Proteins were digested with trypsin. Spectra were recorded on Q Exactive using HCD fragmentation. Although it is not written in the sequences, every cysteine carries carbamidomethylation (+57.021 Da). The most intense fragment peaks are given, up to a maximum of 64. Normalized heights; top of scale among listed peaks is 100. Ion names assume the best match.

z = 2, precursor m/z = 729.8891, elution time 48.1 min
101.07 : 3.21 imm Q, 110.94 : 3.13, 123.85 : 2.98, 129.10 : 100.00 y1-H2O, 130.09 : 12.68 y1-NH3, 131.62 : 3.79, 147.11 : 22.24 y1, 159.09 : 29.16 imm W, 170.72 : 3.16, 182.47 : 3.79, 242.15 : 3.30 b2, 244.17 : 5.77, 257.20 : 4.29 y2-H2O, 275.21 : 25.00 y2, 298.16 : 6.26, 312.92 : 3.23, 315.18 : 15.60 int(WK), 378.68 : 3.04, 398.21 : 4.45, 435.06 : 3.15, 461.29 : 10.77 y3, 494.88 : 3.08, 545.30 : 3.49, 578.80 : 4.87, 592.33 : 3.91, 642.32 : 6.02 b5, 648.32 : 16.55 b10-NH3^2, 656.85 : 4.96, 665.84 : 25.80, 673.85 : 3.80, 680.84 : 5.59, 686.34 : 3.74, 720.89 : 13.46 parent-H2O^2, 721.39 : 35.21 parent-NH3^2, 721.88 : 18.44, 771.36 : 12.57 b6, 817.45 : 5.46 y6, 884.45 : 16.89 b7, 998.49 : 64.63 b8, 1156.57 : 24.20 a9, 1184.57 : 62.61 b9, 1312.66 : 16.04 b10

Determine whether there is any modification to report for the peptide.
No, there is none to report.

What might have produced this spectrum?
IQERDELNWKK (0.99)

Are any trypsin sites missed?
The chain stayed uncut after R4 and K10, which makes 2.

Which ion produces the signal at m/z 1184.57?
The ion b9 gives the peak at m/z 1184.57; it corresponds to the first 9 residues (IQERDELNW), charge 1+.

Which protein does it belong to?
Alpha-2-macroglobulin receptor-associated protein (Lrpap1, P55302), residues 88 to 98.